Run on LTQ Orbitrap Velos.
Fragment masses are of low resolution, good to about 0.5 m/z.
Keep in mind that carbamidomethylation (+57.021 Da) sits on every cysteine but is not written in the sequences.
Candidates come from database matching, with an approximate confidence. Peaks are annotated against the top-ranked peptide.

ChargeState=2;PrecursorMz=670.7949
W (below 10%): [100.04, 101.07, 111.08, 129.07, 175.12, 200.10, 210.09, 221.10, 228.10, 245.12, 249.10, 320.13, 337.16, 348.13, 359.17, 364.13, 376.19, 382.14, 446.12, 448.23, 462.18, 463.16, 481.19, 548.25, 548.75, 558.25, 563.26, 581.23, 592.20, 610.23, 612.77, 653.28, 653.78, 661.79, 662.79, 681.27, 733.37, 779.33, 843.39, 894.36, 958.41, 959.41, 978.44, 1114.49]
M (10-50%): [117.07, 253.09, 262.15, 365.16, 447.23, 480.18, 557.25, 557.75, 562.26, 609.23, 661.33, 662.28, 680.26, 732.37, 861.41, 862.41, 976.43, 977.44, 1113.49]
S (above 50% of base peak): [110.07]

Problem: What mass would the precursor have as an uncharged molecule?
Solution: A neutral mass of 1339.575 Da follows from (m/z − 1.00728) × 2.

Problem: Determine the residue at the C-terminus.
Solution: Tyrosine, written Y.

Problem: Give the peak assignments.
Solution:
262.15	y1 +Y(+79.97)
376.19	y2 +N
861.41	y6
976.43	y7 +D
1113.49	y8 +H
557.25	y8 2+
228.10	b2 +RA
365.16	b3 +H
480.18	b4 +D
359.17	y2-NH3
843.39	y6-H2O
958.41	y7-H2O
210.09	b2-H2O
348.13	b3-NH3
462.18	b4-H2O
463.16	b4-NH3
129.07	a1
200.10	a2
337.16	a3
661.79	precursor-H2O 2+
110.07	immonium H
481.19	b4 iso1
862.41	y6 iso1
977.44	y7 iso1
1114.49	y8 iso1

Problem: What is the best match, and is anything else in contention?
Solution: RAHDPIFQNY(+79.97)
Reliability: fairly confident
Other contenders: none

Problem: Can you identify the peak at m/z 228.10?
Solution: Ion b2 is the peak at m/z 228.10: the first 2 residues (RA), charge 1+.

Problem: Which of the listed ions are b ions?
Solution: b2, b3 and b4.

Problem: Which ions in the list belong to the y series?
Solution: y1, y2, y6, y7 and y8.